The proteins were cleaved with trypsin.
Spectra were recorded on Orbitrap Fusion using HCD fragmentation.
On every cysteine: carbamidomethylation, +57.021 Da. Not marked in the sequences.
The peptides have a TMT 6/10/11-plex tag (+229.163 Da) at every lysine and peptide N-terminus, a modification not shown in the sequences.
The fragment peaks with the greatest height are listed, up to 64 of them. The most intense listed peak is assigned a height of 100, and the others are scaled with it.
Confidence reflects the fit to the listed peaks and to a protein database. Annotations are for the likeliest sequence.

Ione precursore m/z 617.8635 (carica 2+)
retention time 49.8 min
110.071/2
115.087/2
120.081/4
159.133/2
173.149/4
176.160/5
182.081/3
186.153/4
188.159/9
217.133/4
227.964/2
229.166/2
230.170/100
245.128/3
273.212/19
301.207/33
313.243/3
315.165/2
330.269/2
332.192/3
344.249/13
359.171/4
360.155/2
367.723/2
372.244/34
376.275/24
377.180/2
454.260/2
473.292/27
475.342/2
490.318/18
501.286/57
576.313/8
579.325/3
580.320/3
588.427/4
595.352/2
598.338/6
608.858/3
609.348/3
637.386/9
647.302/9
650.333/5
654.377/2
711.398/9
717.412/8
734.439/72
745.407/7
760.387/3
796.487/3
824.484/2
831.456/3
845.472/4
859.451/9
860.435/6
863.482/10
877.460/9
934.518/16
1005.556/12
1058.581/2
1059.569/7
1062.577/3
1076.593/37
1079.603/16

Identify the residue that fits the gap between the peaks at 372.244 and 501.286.
Observed 129.042, residue mass 129.043, matched to glutamate (E).

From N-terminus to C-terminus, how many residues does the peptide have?
It contains 7 residues.

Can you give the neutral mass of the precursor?
1233.712 Da, obtained as 2 × (m/z − 1.00728).

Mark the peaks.
- y1, 376.28
- y2, 490.32
- y3, 637.39
- y4, 734.44
- y4++, 367.72
- y5, 863.48
- y6, 934.52
- b1, 301.21
- b2, 372.24
- b3, 501.29
- b4, 598.34
- b5, 745.41
- b6, 859.45
- y4-NH3, 717.41
- y5-H2O, 845.47
- a1, 273.21
- a2, 344.25
- a3, 473.29
- a6, 831.46
- parent-H2O++, 608.86
- parent-NH3++, 609.35
- internal PF-CO, 217.13
- internal PF, 245.13
- internal PFN, 359.17
- Imm-F, 120.08
- whole tag, 230.17

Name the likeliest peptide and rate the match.
AAEPFNK
Match probability: 0.99

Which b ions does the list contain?
b1, b2, b3, b4, b5 and b6.